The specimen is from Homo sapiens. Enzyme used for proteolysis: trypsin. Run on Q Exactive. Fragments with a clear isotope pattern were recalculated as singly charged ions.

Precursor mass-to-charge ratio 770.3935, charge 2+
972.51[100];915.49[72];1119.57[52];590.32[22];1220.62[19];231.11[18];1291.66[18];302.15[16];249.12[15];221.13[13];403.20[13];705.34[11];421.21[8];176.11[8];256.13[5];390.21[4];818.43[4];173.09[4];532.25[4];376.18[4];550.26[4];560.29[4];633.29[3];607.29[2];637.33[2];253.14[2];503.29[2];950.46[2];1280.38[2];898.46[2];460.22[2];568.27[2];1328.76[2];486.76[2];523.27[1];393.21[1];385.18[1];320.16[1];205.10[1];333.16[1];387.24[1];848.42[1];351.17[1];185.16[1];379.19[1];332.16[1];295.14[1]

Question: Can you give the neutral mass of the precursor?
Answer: 1538.772 Da, found by subtracting 1.00728 from the m/z and multiplying the difference by 2.

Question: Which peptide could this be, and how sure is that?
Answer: FTATFGPLDSLNTR (99%)

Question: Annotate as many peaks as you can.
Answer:
internal-TA: 173.09
internal-FG: 205.10
a2: 221.13
b2-H2O: 231.11
b2: 249.12
b3-H2O: 302.15
b3: 320.16
y3: 390.21
a4: 393.21
b4-H2O: 403.20
b4: 421.21
y9 2+: 486.76
y4: 503.29
b5-H2O: 550.26
y10 2+: 560.29
b5: 568.27
y5: 590.32
b6-H2O: 607.29
y12-H2O 2+: 637.33
y6: 705.34
y7: 818.43
y8-NH3: 898.46
y8: 915.49
b9: 950.46
y9: 972.51
y10: 1119.57
y11: 1220.62
y12: 1291.66

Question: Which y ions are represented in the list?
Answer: y3, y4, y5, y6, y7, y8, y9, y10, y11 and y12.

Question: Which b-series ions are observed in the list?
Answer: b2, b3, b4, b5 and b9.

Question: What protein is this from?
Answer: Pyruvate carboxylase, mitochondrial (PC, P11498), residues 1023 to 1036.

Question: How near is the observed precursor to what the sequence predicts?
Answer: Taking 770.3937 as the calculated m/z, the error equals -0.3 ppm.